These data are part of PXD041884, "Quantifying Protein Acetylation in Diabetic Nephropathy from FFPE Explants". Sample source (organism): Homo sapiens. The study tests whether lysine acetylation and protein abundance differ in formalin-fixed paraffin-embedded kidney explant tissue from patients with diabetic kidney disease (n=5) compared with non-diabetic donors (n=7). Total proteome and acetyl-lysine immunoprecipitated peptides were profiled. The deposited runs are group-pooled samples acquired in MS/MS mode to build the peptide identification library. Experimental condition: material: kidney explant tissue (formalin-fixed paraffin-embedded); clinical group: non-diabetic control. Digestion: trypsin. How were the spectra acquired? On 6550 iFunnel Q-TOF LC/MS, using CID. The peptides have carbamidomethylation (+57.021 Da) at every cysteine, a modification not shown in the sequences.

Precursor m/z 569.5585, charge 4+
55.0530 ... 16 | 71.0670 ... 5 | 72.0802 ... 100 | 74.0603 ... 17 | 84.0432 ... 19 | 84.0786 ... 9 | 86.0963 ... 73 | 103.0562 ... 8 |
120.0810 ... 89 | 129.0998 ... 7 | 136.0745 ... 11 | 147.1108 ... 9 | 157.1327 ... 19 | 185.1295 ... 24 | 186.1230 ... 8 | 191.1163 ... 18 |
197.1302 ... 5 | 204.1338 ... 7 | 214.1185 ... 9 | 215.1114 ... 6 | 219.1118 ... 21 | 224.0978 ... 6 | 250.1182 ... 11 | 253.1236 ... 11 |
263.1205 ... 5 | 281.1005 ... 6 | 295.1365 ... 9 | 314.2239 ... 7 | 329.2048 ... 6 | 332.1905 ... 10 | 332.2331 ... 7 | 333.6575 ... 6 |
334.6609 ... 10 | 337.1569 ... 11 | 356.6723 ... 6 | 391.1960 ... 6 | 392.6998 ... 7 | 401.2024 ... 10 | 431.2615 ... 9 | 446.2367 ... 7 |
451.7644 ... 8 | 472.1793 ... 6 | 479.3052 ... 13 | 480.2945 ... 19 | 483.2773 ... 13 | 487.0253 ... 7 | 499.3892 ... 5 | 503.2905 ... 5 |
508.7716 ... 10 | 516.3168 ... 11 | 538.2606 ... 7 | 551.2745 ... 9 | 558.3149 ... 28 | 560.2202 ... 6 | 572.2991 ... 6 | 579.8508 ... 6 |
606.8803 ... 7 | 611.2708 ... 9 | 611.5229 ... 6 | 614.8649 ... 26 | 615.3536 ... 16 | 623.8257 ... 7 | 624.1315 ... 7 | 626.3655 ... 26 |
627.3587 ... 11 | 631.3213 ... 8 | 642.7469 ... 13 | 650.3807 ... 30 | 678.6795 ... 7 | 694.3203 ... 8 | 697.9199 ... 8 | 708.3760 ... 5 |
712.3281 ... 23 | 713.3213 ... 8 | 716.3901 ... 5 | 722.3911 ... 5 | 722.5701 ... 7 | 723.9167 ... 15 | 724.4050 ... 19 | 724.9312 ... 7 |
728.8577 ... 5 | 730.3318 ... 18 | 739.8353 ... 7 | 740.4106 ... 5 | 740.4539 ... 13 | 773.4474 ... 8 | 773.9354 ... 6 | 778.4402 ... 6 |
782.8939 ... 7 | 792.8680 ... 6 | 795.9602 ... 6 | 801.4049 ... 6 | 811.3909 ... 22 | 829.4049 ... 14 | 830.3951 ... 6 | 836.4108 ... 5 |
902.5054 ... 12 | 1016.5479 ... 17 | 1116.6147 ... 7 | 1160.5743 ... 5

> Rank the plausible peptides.
ELDRDTVFALVNYIFFKGK
Certainty: very high

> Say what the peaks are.
72.0802 = V immonium; 74.0603 = y(1) 2+; 84.0432 = E-H2O immonium; 86.0963 = L/I immonium; 120.0810 = F immonium; 136.0745 = Y immonium; 147.1108 = y(1); 157.1327 = internal-AL-CO; 185.1295 = internal-AL; 186.1230 = y(2)-H2O; 191.1163 = internal-FA-CO; 204.1338 = y(2); 214.1185 = internal-VN; 219.1118 = internal-FA; 332.2331 = y(3); 356.6723 = b(6)-H2O 2+; 391.1960 = internal-NYI; 451.7644 = y(7) 2+; 479.3052 = y(4); 558.3149 = y(9) 2+; 572.2991 = b(10)-NH3 2+; 611.2708 = b(5)-H2O; 614.8649 = y(10) 2+; 626.3655 = y(5); 650.3807 = y(11) 2+; 712.3281 = b(6)-H2O; 713.3213 = b(6)-NH3; 723.9167 = y(12) 2+; 730.3318 = b(6); 773.4474 = y(13) 2+; 801.4049 = a(7); 811.3909 = b(7)-H2O; 829.4049 = b(7); 902.5054 = y(7); 1016.5479 = y(8); 1160.5743 = b(10)